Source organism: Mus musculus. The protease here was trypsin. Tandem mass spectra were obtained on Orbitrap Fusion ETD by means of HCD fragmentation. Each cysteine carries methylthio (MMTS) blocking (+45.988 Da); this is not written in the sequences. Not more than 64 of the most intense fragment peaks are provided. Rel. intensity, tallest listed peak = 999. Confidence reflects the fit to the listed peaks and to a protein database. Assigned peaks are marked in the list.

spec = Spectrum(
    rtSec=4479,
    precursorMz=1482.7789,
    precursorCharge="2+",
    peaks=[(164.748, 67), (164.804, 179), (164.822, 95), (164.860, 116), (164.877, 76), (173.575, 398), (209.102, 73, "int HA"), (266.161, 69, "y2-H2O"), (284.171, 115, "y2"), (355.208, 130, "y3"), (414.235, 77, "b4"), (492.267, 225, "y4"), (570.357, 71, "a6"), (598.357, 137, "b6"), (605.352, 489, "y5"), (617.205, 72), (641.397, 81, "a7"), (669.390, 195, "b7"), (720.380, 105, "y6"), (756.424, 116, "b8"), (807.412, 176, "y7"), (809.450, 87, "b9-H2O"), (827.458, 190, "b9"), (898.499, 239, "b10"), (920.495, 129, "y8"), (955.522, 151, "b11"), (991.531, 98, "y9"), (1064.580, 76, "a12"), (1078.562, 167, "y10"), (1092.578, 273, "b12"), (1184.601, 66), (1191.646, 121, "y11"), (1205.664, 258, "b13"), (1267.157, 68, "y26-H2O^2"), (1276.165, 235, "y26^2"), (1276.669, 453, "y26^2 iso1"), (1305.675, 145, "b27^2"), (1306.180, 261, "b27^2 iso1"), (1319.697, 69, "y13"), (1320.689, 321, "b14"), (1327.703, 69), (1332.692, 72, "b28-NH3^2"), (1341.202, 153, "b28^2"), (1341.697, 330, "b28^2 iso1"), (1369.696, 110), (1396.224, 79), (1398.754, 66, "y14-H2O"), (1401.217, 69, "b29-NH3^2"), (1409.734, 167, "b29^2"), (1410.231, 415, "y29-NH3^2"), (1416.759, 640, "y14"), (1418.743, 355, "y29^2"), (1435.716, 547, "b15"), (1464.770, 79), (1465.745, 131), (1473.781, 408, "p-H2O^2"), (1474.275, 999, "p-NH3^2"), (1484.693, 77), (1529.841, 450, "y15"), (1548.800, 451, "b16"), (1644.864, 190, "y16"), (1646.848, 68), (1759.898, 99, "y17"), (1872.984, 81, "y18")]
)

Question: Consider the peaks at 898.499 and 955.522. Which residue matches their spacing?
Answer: The spacing of 57.023 matches glycine (G), whose residue mass is 57.021.

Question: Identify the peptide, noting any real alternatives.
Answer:
1. KVADALASAAGHLDDLPGALSALSDLHAHK: 0.99

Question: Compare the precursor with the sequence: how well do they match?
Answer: Theoretical m/z 1482.7805; mass error -1.1 ppm.

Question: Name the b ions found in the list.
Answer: b4, b6, b7, b8, b9, b10, b11, b12, b13, b14, b15, b16, b27, b28 and b29.

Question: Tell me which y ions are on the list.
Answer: y2, y3, y4, y5, y6, y7, y8, y9, y10, y11, y13, y14, y15, y16, y17, y18, y26 and y29.

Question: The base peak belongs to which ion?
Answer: The peak at m/z 1474.275 is p-NH3^2: the whole peptide after loss of ammonia.